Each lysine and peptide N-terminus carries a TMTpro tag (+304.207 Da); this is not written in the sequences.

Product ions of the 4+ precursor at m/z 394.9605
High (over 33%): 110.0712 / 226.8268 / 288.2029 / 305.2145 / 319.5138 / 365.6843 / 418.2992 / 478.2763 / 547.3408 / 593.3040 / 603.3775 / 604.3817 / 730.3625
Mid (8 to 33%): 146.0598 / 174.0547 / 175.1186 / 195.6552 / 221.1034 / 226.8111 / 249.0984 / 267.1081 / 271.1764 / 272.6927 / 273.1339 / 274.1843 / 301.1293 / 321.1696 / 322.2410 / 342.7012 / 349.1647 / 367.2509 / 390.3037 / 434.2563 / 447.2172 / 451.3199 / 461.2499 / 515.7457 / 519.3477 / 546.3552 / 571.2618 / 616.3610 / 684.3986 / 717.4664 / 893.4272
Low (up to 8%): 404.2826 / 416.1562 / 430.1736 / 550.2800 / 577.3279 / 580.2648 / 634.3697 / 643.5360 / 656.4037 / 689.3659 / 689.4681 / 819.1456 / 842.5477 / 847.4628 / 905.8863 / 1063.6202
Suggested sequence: IEHYHDW(kyn)LR
Assignment confidence: fairly high, 90%
Molecular formula: C66[13C]7H106N18[15N]2O19; Precursor mass error: +0.7 ppm; Cleavages seen: 8 of 8; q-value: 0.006; Order not shown by the fragments: none
Peak labels:
110.0712 → immonium H
175.1186 → y1
249.0984 → internal-EH-H2O
267.1081 → internal-EH
271.1764 → y2-NH3
273.1339 → internal-HY-CO
288.2029 → y2
301.1293 → internal-HY
305.2145 → cleaved tag
342.7012 → b3(2+)
365.6843 → y5(2+)
390.3037 → a1
416.1562 → internal-YHD
418.2992 → b1
430.1736 → internal-EHY
447.2172 → y6(2+)
461.2499 → y3-NH3
478.2763 → y3
515.7457 → y7(2+)
519.3477 → a2
547.3408 → b2
550.2800 → b6(2+)
571.2618 → y8-H2O(2+)
580.2648 → y8(2+)
593.3040 → y4
656.4037 → a3
684.3986 → b3
730.3625 → y5
847.4628 → b4
893.4272 → y6

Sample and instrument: Digestion enzyme: trypsin. For these measurements the instrument was Orbitrap Fusion Lumos.